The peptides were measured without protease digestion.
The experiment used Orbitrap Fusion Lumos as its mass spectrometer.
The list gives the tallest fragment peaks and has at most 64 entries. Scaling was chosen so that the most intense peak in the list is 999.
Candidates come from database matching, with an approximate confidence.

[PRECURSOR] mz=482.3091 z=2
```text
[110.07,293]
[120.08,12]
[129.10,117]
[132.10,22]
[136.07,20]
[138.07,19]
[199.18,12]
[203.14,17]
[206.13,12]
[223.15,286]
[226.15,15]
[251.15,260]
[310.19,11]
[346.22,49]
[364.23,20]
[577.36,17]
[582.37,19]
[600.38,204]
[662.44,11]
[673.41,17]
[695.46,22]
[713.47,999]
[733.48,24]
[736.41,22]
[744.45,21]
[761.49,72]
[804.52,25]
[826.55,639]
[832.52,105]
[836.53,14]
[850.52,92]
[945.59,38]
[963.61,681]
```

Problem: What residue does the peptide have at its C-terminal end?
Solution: Leucine or isoleucine, symbol L/I.

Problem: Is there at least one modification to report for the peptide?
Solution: The answer is no.

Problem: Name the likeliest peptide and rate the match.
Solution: HLLGRLAAI 99%

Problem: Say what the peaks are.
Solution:
ion	m/z
y(1)	132.10
y(2)	203.14
y(6)	600.38
y(7)	713.47
y(8)	826.55
b(2)	251.15
b(3)	364.23
b(5)	577.36
b(7)	761.49
b(8)	832.52
b(3)-H2O	346.22
b(6)-NH3	673.41
b(7)-NH3	744.45
a(2)	223.15
a(7)	733.48
a(8)	804.52
parent	963.61
imm. H	110.07

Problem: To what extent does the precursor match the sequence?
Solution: Error in ppm: +1.2 (calculated m/z 482.3085).